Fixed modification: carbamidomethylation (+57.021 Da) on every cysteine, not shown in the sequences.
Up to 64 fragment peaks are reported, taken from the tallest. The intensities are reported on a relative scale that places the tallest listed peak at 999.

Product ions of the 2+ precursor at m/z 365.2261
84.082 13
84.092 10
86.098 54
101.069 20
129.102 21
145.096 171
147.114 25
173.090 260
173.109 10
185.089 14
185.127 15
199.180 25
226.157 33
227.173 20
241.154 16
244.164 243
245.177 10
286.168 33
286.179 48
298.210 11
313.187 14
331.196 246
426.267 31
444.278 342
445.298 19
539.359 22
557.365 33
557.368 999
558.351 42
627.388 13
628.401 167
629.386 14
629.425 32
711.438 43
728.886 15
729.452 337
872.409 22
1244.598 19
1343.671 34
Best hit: TAIISPK
Match probability: 0.99
PTMs: none; Calculated mass: 728.4432 Da; Precursor error: -7.7 ppm; Intensity explained: 60%; Backbone bonds with an ion: 6 of 6; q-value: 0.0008; Taxon: Helicobacter pylori; Measured neutral mass: 728.438 Da; Order taken from the database: none
Annotated peaks: 147.11 y1; 244.16 y2; 331.20 y3; 444.28 y4; 557.37 y5; 628.40 y6; 173.09 b2; 286.18 b3; 129.10 y1-18; 313.19 y3-18; 426.27 y4-18; 539.36 y5-18; 145.10 a2; 729.45 prec; 185.13 int AI; 199.18 int II-28; 227.17 int II; 298.21 int AII; 84.08 imm. K-17; 86.10 imm. L/I

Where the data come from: Sample conditions: organism: Helicobacter pylori. The protein sample was treated with trypsin for digestion.